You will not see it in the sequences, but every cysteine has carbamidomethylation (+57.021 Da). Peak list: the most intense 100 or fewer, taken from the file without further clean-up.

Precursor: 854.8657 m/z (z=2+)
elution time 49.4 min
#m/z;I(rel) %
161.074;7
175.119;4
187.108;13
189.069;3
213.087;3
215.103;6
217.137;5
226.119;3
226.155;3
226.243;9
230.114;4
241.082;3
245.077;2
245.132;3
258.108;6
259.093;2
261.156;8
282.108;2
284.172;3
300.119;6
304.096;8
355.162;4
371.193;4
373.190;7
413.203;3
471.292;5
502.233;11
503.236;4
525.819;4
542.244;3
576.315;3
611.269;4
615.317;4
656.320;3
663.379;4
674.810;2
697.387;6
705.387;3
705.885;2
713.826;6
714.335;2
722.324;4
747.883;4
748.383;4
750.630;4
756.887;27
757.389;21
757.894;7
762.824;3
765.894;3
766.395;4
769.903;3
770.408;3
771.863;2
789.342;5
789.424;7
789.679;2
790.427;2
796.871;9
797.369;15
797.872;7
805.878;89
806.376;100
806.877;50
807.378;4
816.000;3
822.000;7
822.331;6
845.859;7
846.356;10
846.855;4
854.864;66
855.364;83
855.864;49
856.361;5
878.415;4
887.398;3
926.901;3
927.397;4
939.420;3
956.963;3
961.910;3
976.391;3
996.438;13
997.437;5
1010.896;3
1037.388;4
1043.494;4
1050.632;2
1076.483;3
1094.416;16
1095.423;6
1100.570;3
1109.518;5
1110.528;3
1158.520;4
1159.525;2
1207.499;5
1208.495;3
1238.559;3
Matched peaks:
  217.14 a(2)
  245.13 b(2)
  284.17 y(2)
  371.19 internal LQE
  373.19 b(3)
  502.23 b(4)
  503.24 b(4) 13C
  615.32 b(5)
  789.34 y(14)(2+)
  805.88 precursor-H3PO4(2+)
  806.38 precursor-H3PO4(2+) 13C
  806.88 precursor-H3PO4(2+) 13C2
  807.38 precursor-H3PO4(2+) 13C3
  845.86 precursor-H2O(2+)
  846.36 precursor-NH3(2+)
  846.86 precursor-NH3(2+) 13C
  854.86 precursor(2+)
  855.36 precursor(2+) 13C
  855.86 precursor(2+) 13C2
  856.36 precursor(2+) 13C3
  939.42 y(9)-H3PO4
  996.44 y(10)-H3PO4
  997.44 y(10)-H3PO4 13C
  1037.39 y(9)
  1094.42 y(10)
  1095.42 y(10) 13C
  1109.52 y(11)-H3PO4
  1110.53 y(11)-H3PO4 13C
  1207.50 y(11)
  1208.50 y(11) 13C
  1238.56 y(12)-H3PO4
Peptide matches: {"MLQEIGGGDEDS(+79.97)LHK": "high"}
PTMs: phosphorylation on S12
Elemental formula: C67H110N19O29PS
Monoisotopic mass: 1707.7175 Da
Precursor neutral mass: 1707.717 Da
Residues whose order the peaks leave open: G7-L13, H14-K15

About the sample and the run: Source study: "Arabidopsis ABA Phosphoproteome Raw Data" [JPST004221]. Sample from Arabidopsis thaliana. The study tracks how the Arabidopsis phosphoproteome responds to abscisic acid over time in shoots and roots. Two-week-old wild-type Col-0 seedlings were treated with 50 µM ABA for 0, 15, 30 and 90 min, with three independent biological replicates per condition. Sample details: strain: Col-0; genotype: wild type; material: root; treatment: abscisic acid (ABA); dose: 50 µM; time: 0 min; extract: phosphopeptide enrichment (HAMMOC). For digestion, trypsin was used. Run on Q Exactive, fragmented with HCD.